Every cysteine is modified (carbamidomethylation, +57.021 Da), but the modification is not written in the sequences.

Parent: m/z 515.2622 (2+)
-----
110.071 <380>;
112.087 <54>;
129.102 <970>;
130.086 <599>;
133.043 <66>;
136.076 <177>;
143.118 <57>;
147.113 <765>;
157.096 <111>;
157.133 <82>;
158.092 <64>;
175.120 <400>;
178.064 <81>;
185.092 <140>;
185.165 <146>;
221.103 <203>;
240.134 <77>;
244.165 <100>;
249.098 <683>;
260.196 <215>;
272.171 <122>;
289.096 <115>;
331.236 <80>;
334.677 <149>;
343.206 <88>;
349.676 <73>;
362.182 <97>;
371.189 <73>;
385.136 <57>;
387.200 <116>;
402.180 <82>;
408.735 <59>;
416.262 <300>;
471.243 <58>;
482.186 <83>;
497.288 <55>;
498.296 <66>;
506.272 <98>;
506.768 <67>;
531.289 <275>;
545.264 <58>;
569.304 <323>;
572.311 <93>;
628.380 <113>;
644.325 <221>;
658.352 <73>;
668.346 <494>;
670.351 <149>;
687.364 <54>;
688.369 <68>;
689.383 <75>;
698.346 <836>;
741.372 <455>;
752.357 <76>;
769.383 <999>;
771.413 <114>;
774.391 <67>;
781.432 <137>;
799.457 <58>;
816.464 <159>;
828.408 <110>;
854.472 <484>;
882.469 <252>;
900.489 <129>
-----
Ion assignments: 175.120 is y1 +R; 416.262 is y4 +GAL; 531.289 is y5 +D; 668.346 is y6 +H; 334.677 is y6^2; 781.432 is y7 +I; 249.098 is b2 +(-17.03)-QH; 362.182 is b3 +I; 158.092 is y1-17; 221.103 is a2; 110.071 is Imm-H; 112.087 is Imm-R-17
Best hit: (-17.03)-QHIHDGALR
Probability correct: 0.99
Mods: cyclisation to pyroglutamate on the N-terminus | Molecular formula: C44H68N16O13 | Mass error: -5.2 ppm | Matched intensity: 25% | Cleavages seen: 5 of 8 | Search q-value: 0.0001 | Protein: Mannosyl-oligosaccharide glucosidase (Mogs, Q80UM7) | Location: 158-166 | Measured neutral mass: 1028.510 Da | Order not fixed by the main ion series: Q1-H2, G6-L8
Likely interfering peptide: RVSPEEAIK (2+, m/z 514.79): 147.113 is y1; 260.196 is y2; 331.236 is y3; 343.206 is b3; 569.304 is b5; 698.346 is b6; 769.383 is b7; 882.469 is b8

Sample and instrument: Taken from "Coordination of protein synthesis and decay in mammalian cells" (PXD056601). The sample comes from Mus musculus. The protein sample was treated with trypsin for digestion. The peptide ions were fragmented by HCD; the mass spectrometer was Orbitrap Exploris 480.